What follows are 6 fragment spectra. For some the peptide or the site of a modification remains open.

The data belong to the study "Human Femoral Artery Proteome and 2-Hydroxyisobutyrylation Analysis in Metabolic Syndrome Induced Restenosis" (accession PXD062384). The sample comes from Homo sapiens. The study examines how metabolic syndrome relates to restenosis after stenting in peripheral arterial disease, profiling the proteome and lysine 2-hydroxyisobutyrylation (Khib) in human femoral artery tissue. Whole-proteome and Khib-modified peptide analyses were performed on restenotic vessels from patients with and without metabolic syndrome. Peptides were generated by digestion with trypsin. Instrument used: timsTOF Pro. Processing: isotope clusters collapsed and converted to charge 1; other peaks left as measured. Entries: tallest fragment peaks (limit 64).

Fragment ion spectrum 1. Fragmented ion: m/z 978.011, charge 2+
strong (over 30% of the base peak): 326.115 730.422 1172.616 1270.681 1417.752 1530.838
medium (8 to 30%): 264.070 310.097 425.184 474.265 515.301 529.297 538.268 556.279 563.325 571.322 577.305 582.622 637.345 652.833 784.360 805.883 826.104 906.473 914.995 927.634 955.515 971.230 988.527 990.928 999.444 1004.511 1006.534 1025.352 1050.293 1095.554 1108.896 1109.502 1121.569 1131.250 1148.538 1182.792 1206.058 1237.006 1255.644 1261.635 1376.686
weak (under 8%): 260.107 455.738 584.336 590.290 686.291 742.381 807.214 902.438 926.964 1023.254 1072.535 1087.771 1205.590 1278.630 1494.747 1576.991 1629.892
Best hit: LRPLSYPQTDVFLVC[Carbamidomethyl]F [80%]
Ion assignments: y2 +C[Carbamidomethyl]F at 326.12, y3 +V at 425.18, y4 +L at 538.27, b6 at 730.42, b11 at 1270.68, b12 +F at 1417.75, b13 +L at 1530.84, b14 +V at 1629.89, b10-H2O++ at 577.31, VC[Carbamidomethyl] internal at 260.11

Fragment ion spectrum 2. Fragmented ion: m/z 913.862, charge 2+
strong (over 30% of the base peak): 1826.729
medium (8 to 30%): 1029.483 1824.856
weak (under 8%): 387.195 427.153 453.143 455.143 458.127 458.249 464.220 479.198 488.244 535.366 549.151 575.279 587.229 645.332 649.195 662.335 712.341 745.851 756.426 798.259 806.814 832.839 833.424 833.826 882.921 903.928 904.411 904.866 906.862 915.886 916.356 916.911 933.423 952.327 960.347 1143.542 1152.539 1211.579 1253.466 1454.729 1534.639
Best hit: YQ[Deamidated]C[Carbamidomethyl]AC[Carbamidomethyl]NPGYHSTPDR [95%]
Formula: C75H107N23O27S2
Calculated mass: 1825.7148 Da
Matched intensity: 64%
Bonds covered: 8 of 14
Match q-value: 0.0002
Order not shown by the fragments: Y1-Q2, A4-N6, P7-G8, P13-R15
Ion assignments: y3 +PDR at 387.20, y4 +T at 488.24, y5 +S at 575.28, y6 +H at 712.34, y9 +PGY at 1029.48, y13 at 1534.64, b3 +YQ[Deamidated]C[Carbamidomethyl] at 453.14, b6 +AC[Carbamidomethyl]N at 798.26, b8 +PG at 952.33, precursor-H2O++ at 904.87, precursor at 1826.73

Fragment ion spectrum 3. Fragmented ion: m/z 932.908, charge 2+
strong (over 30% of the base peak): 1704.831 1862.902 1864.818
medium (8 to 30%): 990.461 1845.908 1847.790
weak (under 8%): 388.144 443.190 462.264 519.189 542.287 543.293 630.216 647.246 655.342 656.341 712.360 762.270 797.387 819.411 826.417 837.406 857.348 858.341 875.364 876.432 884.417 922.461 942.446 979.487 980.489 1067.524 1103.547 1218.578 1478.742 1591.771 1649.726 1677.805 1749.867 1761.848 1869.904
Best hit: SQGDMQDLNGN[Deamidated]NQSVTR [35%]; else SQGDMQDLNGNN[Deamidated]QSVTR [30%]; else SQGDMQDLNGNNQ[Deamidated]SVTR [20%]
The peaks do not settle the modification site.
Ion assignments (best match): y4 at 462.26, y7 +N[Deamidated]NQ at 819.41, y8 +G at 876.43, y9 +N at 990.46, y10 +L at 1103.55, y11 +D at 1218.58, y15 at 1649.73, b4 at 388.14, b5 +M at 519.19, b6 +Q at 647.25, b7 +D at 762.27, b8 +L at 875.36, b6-NH3 at 630.22, b8-H2O at 857.35, b8-NH3 at 858.34, precursor at 1864.82

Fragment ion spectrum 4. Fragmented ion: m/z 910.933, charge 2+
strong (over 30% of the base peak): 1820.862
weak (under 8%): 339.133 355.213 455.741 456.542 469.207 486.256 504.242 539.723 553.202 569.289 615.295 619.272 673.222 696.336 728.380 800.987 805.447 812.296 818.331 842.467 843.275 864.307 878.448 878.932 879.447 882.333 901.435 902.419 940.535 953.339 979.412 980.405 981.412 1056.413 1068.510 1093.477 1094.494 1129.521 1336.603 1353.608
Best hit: KLEDEILVM[Oxidation]DDQNN[Deamidated]K [45%]; else KLEDEILVM[Oxidation]DDQ[Deamidated]NNK [20%]; else KLEDEILVM[Oxidation]DDQN[Deamidated]NK [20%]
The peaks do not settle the modification site.
Ion assignments (best match): y4 at 504.24, y5 +D at 619.27, y8 +VM[Oxidation]D at 980.41, y9 +L at 1093.48, b4 at 486.26, b5 +E at 615.30, b6 +I at 728.38, b8 +LV at 940.54, y7-NH3 at 864.31, precursor-CH4SO++ at 878.93, precursor-NH3++ at 902.42, precursor at 1820.86, y8 iso1 at 981.41

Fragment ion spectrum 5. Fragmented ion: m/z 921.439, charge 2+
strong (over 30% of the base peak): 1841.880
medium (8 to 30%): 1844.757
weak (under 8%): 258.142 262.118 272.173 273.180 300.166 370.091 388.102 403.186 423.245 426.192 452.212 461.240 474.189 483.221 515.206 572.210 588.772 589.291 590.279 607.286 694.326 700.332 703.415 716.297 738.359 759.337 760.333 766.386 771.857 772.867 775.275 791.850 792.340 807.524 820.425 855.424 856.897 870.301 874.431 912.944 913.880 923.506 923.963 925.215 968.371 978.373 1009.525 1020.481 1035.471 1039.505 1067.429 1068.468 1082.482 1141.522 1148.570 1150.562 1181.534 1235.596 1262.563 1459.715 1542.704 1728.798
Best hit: LWSGYSLLYFEGQEK and a sodium ion in place of a proton (+21.982 Da), position not fixed by the fragments [90%]
Ion assignments: y3 +QE[Cation:Na]K at 426.19, y4 +G at 483.22, y6 +FE at 759.34, y8 +LY at 1035.47, y9 +L at 1148.57, y10 +S at 1235.60, y13 +SGY at 1542.70, y13++ at 771.86, y14 +W at 1728.80, b2 +LW at 300.17, b5 +SGY at 607.29, b6 +S at 694.33, a2 at 272.17, precursor-NH3++ at 912.94, precursor at 1841.88

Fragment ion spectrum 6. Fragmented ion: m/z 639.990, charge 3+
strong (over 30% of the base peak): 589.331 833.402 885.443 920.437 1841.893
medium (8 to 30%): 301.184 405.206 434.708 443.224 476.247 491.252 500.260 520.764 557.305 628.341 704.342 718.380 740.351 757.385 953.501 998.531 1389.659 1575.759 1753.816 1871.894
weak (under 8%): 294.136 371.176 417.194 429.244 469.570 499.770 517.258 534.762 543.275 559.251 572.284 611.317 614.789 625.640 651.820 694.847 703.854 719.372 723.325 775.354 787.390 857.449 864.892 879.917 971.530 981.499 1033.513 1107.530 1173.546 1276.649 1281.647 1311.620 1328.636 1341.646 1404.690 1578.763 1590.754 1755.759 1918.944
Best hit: KATQQAEQLSN[Deamidated]ELATER [99%]
Formula: C78H132N24O32
Calculated mass: 1916.9439 Da
Matched intensity: 66%
Bonds covered: 12 of 16
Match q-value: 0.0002
Order not shown by the fragments: K1-T3, T15-R17
Ion assignments: y3 +TER at 405.21, y4 +A at 476.25, y5 +L at 589.33, y6 +E at 718.38, y7 +N[Deamidated] at 833.40, y8 +S at 920.44, y9 +L at 1033.51, y9++ at 517.26, b3 +KAT at 301.18, b4 +Q at 429.24, b5 +Q at 557.31, b6 +A at 628.34, b7 +E at 757.39, b8 +Q at 885.44, b8++ at 443.22, b9 +L at 998.53, b9++ at 499.77, b10++ +S at 543.28, y10-H2O++ at 572.28, b6-NH3 at 611.32, b7-NH3 at 740.35, b8-NH3++ at 434.71, b9-NH3 at 981.50, b9-NH3++ at 491.25, b10-NH3++ at 534.76, b12-H2O at 1311.62, a8 at 857.45